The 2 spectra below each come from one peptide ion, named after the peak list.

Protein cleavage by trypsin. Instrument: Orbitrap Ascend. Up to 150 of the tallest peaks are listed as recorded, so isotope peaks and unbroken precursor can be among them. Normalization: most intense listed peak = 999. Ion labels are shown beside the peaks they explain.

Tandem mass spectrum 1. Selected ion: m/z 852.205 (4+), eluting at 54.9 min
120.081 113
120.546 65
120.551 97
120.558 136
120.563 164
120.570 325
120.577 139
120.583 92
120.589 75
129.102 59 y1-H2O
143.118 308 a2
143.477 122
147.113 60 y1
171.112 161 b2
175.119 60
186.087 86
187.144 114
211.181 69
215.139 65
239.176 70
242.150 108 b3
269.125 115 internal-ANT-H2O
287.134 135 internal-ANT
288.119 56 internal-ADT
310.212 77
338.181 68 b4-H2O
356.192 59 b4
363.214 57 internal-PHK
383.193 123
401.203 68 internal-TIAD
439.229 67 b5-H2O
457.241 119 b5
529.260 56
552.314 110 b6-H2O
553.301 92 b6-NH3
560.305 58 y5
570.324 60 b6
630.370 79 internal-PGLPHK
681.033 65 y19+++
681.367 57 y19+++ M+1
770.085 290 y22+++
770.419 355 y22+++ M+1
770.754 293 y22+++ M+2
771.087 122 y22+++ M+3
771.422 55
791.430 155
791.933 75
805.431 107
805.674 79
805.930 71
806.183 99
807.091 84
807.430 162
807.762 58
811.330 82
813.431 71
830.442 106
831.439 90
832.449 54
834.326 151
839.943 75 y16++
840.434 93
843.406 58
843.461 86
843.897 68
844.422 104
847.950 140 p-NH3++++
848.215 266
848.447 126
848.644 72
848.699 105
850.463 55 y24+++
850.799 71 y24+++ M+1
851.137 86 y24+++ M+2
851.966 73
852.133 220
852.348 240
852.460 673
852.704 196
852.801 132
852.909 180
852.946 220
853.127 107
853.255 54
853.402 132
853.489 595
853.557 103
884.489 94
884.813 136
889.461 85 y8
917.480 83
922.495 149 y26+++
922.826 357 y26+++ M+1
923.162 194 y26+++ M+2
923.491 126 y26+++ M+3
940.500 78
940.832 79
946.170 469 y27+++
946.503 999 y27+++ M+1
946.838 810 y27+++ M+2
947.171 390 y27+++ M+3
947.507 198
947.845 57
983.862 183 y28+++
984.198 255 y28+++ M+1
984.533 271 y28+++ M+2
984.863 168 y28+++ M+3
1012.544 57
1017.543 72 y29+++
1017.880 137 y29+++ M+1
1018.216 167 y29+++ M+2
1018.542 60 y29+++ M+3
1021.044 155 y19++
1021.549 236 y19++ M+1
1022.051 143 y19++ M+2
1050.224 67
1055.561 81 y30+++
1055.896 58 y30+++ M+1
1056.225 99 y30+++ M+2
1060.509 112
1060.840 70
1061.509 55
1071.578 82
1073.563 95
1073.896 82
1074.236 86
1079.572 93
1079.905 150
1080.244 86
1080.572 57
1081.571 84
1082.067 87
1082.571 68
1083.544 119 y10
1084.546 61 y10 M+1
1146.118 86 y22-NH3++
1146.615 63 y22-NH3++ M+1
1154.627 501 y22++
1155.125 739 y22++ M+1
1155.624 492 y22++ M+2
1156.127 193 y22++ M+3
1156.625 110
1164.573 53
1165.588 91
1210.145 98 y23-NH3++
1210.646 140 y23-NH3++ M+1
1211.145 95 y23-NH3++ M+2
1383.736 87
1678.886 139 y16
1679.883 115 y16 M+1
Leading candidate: AVANTIADTLQPGLPHKPLASNIGHESIANLDK
Reliability: secure
Next best: none found

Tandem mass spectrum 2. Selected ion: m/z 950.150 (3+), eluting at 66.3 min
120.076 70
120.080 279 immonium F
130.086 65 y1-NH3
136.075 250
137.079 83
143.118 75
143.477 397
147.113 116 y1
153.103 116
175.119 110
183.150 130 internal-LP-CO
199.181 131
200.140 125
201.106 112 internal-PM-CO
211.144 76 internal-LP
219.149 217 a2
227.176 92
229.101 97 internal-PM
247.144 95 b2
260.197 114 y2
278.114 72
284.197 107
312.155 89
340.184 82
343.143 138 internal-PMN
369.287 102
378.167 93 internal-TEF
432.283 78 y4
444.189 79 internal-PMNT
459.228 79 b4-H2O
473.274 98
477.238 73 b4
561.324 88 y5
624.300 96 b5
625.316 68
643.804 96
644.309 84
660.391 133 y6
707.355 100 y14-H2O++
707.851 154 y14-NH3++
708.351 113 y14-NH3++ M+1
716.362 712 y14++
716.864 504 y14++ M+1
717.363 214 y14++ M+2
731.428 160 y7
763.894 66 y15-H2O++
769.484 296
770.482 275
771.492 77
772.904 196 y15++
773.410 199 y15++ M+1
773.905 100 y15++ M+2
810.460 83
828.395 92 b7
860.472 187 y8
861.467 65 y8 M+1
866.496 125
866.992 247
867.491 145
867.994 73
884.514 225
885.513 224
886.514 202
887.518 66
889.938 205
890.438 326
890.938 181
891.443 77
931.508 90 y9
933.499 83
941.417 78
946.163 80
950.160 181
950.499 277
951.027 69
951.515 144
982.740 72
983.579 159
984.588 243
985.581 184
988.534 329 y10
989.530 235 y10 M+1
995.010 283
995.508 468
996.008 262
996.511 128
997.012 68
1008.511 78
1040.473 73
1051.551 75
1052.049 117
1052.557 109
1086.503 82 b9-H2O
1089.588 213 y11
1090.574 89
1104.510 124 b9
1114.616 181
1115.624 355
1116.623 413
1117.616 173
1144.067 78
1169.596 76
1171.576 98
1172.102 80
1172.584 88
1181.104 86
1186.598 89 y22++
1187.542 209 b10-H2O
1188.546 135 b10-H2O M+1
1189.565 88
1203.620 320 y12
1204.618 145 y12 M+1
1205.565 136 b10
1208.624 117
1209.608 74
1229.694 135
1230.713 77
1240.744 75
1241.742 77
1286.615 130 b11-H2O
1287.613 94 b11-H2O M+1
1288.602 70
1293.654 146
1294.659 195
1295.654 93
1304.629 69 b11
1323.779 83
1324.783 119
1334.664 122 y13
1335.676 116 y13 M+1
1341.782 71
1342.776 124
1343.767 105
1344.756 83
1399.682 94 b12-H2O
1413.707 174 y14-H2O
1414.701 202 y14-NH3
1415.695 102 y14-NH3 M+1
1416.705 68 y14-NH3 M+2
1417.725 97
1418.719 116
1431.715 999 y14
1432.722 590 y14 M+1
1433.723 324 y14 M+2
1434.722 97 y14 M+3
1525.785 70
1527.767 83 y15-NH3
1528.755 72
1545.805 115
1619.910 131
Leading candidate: FVTEFFGFETVLPMNTGAEAVETALK
Reliability: probable
Next best: none found